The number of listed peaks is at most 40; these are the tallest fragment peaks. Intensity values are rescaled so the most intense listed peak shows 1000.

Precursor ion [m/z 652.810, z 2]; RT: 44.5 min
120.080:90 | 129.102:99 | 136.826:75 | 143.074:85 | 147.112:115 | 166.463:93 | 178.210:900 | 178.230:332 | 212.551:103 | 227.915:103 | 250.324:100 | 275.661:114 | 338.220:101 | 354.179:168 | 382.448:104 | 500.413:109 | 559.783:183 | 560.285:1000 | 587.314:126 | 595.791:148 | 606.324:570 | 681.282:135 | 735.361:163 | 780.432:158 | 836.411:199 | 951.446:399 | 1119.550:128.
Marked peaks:
mz,ion
147.11,y1 +K
606.32,y5
735.36,y6 +E
836.41,y7 +T
951.45,y8 +D
354.18,b2 +[Gln->pyro-Glu]-QK[GG]
129.10,y1-H2O
681.28,b5-H2O
120.08,immonium F
Top hit: [Gln->pyro-Glu]-QK[GG]DTEPTNFK (99%)
Calculated mass: 1303.6044 Da; Backbone bonds with an ion: 5 of 9; Protein: Condensin complex subunit 2 (NCAPH, Q15003); Position in protein: 143-152

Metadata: Species sampled: Homo sapiens. The study maps ubiquitylation sites in the ubiquitin ligase mysterin by ubiquitin remnant (K-ε-GG) profiling. HEK293T cells transiently expressed FLAG-tagged wild-type mysterin or its RING finger, RZ finger, ATPase, or combined mutants, or an empty mock control, each in duplicate. Conditions of this sample: strain: HEK293T; material: cells; genotype: mysterin RZ finger mutant (H4509A) overexpression; extract: K-ε-GG ubiquitin remnant peptide enrichment. Protein cleavage by trypsin. How were the spectra acquired? On Orbitrap Fusion Lumos, using HCD.